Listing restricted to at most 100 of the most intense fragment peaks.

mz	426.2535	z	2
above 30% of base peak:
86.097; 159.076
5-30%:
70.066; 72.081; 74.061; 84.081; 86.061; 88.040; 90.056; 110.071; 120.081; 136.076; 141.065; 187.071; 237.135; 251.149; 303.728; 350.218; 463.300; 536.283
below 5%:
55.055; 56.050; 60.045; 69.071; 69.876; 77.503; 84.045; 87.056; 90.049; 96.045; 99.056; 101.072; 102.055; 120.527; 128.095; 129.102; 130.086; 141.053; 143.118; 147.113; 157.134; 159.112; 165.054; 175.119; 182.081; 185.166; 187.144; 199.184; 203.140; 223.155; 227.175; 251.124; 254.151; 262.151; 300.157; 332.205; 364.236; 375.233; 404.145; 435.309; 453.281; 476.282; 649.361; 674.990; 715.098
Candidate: DALVHILA, favoured
Precursor neutral mass: 850.492 Da
Peak annotations:
90.056 → y(1) +A
203.140 → y(2) +L
453.281 → y(4) +HI
187.071 → b(2) +DA
300.157 → b(3) +L
536.283 → b(5) +VH
649.361 → b(6) +I
88.040 → a(1)
159.076 → a(2)
223.155 → internal-HI-28
227.175 → internal-IL
237.135 → internal-VH
251.149 → internal-HI
350.218 → internal-LVH
364.236 → internal-HIL
463.300 → internal-LVHI
72.081 → immonium V
86.097 → immonium L/I
110.071 → immonium H

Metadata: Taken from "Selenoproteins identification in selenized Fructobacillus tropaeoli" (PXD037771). Biological source: Fructobacillus tropaeoli. Sample conditions: strain: CRL 2034; material: cell-free extract; medium: MRSf; time: 24 h growth; extract: size-exclusion chromatography selenium peak fraction, trypsin digest. Digestion of the proteins employed trypsin. Instrument: Q Exactive HF, HCD.